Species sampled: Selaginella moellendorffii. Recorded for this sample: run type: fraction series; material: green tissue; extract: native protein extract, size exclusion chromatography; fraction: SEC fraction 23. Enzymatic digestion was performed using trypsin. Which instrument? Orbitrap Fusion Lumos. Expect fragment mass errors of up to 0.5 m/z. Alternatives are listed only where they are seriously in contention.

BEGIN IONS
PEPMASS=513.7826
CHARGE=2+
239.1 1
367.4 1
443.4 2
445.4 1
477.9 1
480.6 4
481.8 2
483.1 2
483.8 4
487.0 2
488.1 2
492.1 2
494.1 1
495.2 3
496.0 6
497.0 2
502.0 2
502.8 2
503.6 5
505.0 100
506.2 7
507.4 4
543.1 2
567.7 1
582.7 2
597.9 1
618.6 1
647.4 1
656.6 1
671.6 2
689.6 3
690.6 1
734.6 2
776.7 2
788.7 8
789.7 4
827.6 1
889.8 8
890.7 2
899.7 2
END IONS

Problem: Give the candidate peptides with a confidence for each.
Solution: HTVALTEAGK [95%]

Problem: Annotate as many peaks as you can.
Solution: parent-H2O²⁺ = 505.0 | y_7-H2O = 671.6 | y_7 = 689.6 | y_7 M+1 = 690.6 | y_8 = 788.7 | y_8 M+1 = 789.7 | y_9 = 889.8 | y_9 M+1 = 890.7

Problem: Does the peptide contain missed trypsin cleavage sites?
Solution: Zero missed sites.

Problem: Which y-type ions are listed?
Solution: y7, y8 and y9.

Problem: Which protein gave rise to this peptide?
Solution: RCC1-like domain-containing protein (SELMODRAFT_438355, D8QXD9), residues 277 to 286; the same sequence is also encoded elsewhere (other genes: 1).